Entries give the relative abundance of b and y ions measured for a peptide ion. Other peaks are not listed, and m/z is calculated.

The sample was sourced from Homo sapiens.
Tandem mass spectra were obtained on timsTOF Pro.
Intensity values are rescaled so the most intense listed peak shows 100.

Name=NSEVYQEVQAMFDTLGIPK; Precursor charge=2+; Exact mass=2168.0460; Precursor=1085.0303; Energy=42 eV
|m/z|интенсивность|отнесение|
|---|---|---|
|244.1656|49|y2|
|331.1248|73|b3|
|357.2496|59|y3|
|414.2711|100|y4|
|430.1932|82|b4|
|527.3552|33|y5|
|593.2566|37|b5|
|628.4028|81|y6|
|721.3151|75|b6|
|743.4298|51|y7|
|850.3577|37|b7|
|890.4982|48|y8|
|949.4261|37|b8|
|1021.5387|16|y9|
|1077.4847|22|b9|
|1092.5758|35|y10|
|1148.5219|44|b10|
|1220.6344|57|y11|
|1279.5624|40|b11|
|1319.7028|30|y12|
|1448.7454|23|y13|

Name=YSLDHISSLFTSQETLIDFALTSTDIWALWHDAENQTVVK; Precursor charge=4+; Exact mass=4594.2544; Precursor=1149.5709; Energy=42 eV
|m/z|интенсивность|отнесение|
|---|---|---|
|479.2137|48|b4|
|582.2902|58|b10++|
|616.2725|37|b5|
|632.8140|67|b11++|
|663.8255|47|y11++|
|676.3301|47|b12++|
|720.3675|61|y12++|
|740.3594|25|b13++|
|804.8807|42|b14++|
|816.3887|52|b7|
|817.4414|29|y7|
|855.4045|45|b15++|
|903.4207|17|b8|
|911.9465|76|b16++|
|962.9813|52|y16++|
|968.4886|44|b17++|
|1003.5055|27|y9|
|1013.5051|33|y17++|
|1016.5048|27|b9|
|1026.0021|34|b18++|
|1057.0211|38|y18++|
|1099.5363|47|b19++|
|1107.5449|100|y19++|
|1135.0548|55|b20++|
|1140.5643|48|y10|
|1163.5731|37|b10|
|1164.0869|60|y20++|
|1199.6055|29|y21++|
|1242.1206|22|b22++|
|1264.6208|26|b11|
|1273.1398|48|y22++|
|1326.6437|32|y11|
|1330.6532|22|y23++|
|1387.1952|45|y24++|

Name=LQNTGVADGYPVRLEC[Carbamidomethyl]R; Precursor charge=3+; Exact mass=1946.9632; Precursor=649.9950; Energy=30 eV
|m/z|интенсивность|отнесение|
|---|---|---|
|242.1499|36|b2|
|335.1496|59|y2|
|356.1928|62|b3|
|457.2405|41|b4|
|465.2529|60|y7++|
|514.2620|29|b5|
|575.2953|100|y9++|
|577.2762|28|y4|
|632.8088|33|y10++|
|668.3273|64|y11++|
|717.8616|39|y12++|
|746.3723|41|y13++|
|796.8961|31|y14++|
|799.3945|25|b8|
|853.9176|92|y15++|

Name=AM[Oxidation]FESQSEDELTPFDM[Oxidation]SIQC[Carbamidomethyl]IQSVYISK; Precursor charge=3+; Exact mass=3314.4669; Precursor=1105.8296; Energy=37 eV
|m/z|интенсивность|отнесение|
|---|---|---|
|219.0798|19|b2|
|347.2289|56|y3|
|495.1908|44|b4|
|510.2922|93|y4|
|582.2228|26|b5|
|609.3607|36|y5|
|613.3159|47|y10++|
|696.3926|57|y6|
|710.2814|51|b6|
|786.8917|58|y13++|
|797.3134|45|b7|
|824.4512|59|y7|
|844.4052|54|y14++|
|926.3560|21|b8|
|937.5353|21|y8|
|966.4657|100|y16++|
|1016.9896|69|y17++|
|1073.5316|76|y18++|
|1097.5659|11|y9|
|1138.0529|53|y19++|
|1170.4255|45|b10|
|1195.5664|21|y20++|
|1225.6245|31|y10|
|1260.0876|34|y21++|
|1283.5096|35|b11|
|1384.5573|36|b12|

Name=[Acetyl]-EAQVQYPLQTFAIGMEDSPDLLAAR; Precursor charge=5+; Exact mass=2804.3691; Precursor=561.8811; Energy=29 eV
|m/z|интенсивность|отнесение|
|---|---|---|
|317.1932|60|y3|
|430.2773|100|y4|
|543.3613|32|y5|
|609.2952|15|y11++|
|658.3882|27|y6|
|694.3480|54|y13++|
|971.4833|42|b8|

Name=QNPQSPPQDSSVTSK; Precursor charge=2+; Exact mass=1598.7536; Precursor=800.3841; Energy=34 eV
|m/z|интенсивность|отнесение|
|---|---|---|
|434.2609|63|y4|
|521.2930|77|y5|
|555.2521|100|b5|
|608.3250|30|y6|
|1045.5160|19|y10|

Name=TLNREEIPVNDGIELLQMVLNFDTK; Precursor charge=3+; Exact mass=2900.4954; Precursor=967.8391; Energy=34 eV
|m/z|интенсивность|отнесение|
|---|---|---|
|363.1874|82|y3|
|510.2558|81|y4|
|614.3256|66|b5|
|624.2988|100|y5|
|737.3828|41|y6|
|856.4523|45|b7|
|968.0128|42|b17++|
|1023.5325|49|y18++|
|1033.5330|61|b18++|
|1095.5503|7|y9|